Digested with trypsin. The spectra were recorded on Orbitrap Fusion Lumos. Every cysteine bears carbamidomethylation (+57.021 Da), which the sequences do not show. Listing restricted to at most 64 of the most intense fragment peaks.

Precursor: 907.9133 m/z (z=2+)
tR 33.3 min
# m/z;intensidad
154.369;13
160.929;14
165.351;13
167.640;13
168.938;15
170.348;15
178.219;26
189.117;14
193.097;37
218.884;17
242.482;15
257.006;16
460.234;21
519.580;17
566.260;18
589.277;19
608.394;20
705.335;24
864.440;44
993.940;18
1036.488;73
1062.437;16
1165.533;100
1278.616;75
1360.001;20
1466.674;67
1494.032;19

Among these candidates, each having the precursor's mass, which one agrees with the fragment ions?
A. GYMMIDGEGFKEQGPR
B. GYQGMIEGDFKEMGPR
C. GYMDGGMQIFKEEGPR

(B)
b and y ions matched: 0 for A, 8 for B and 0 for C.

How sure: 0.99
Ions assigned:
| m/z | ion |
|---|---|
| 1165.533 | y10 |
| 1278.616 | y11 |
| 1036.488 | y9 |
| 1466.674 | y13 |
| 864.440 | y7 |
| 193.097 | a2 |
| 705.335 | y12(2+) |
| 460.234 | y4 |
| 589.277 | y5 |